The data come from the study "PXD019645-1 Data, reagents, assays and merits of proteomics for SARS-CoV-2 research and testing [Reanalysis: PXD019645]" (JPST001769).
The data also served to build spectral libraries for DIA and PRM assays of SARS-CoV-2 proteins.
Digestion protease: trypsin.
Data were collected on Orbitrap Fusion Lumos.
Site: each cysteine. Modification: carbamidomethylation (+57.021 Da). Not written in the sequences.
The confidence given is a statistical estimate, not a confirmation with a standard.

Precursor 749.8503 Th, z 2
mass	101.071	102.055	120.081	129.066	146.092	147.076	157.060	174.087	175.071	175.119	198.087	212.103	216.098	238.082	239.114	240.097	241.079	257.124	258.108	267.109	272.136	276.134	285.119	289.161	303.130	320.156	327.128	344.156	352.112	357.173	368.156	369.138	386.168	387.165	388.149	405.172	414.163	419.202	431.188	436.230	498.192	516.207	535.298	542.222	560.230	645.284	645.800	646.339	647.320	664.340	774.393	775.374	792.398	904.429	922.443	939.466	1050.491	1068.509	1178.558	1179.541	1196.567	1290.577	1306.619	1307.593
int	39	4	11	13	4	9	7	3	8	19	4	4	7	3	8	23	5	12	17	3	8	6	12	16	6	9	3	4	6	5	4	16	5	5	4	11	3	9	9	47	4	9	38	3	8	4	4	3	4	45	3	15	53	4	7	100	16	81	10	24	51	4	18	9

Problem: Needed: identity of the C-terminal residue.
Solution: R = arginine.

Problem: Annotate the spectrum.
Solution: 175.119 y1, 289.161 y2, 436.230 y3, 535.298 y4, 664.340 y5, 792.398 y6, 939.466 y7, 1068.509 y8, 1196.567 y9, 175.071 b2, 303.130 b3, 431.188 b4, 560.230 b5, 272.136 y2-NH3, 419.202 y3-NH3, 647.320 y5-NH3, 774.393 y6-H2O, 775.374 y6-NH3, 922.443 y7-NH3, 1050.491 y8-H2O, 1178.558 y9-H2O, 1179.541 y9-NH3, 1306.619 y10-H2O, 1307.593 y10-NH3, 157.060 b2-H2O, 285.119 b3-H2O, 414.163 b4-NH3, 542.222 b5-H2O, 147.076 a2, 198.087 int. SQ-H2O, 216.098 int. SQ, 240.097 int. QE-H2O, 257.124 int. QQ, 258.108 int. QE, 276.134 int. FQ, 344.156 int. SQQ, 368.156 int. QQE-H2O, 386.168 int. QQE, 101.071 Q immonium, 102.055 E immonium, 120.081 F immonium

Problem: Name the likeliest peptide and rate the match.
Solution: SSQQEFQEVFNR
Estimated confidence: confident
Next best: none

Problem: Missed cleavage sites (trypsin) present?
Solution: None.